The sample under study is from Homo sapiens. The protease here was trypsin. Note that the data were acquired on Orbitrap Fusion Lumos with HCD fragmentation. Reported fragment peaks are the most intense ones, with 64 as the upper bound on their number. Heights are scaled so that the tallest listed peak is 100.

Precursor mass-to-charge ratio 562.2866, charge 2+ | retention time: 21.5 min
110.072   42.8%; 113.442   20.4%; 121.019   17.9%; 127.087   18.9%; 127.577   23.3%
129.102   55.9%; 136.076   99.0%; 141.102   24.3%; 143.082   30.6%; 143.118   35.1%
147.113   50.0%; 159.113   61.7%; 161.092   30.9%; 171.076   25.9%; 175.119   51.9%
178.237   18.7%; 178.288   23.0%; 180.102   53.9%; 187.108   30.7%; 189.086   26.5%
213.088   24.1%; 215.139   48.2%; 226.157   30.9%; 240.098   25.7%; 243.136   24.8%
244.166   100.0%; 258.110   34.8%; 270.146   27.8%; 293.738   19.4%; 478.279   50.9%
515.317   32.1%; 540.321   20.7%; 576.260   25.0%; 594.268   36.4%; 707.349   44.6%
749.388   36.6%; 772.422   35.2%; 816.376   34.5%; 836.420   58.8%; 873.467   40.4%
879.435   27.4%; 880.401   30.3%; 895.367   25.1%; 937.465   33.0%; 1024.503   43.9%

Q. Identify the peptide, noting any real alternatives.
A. VSTSSM[Oxidation]GTLPK
Assignment confidence: very strong, 99%

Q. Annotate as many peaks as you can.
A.
  129.102 y1-H2O+
  147.113 y1+
  159.113 a2+
  187.108 b2+
  226.157 y2-H2O+
  244.166 y2+
  270.146 b3-H2O+
  515.317 y5+
  749.388 y7+
  772.422 y8-CH4SO+
  836.420 y8+
  873.467 y9-CH4SO+
  880.401 b9+
  937.465 y9+
  1024.503 y10+

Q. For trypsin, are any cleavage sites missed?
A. Count: 0.

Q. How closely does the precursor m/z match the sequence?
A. -0.4 ppm, based on a calculated m/z of 562.2868.

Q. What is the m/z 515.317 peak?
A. m/z 515.317 = y5+; the last 5 residues (GTLPK), charge 1+.

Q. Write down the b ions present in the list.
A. b2 and b9.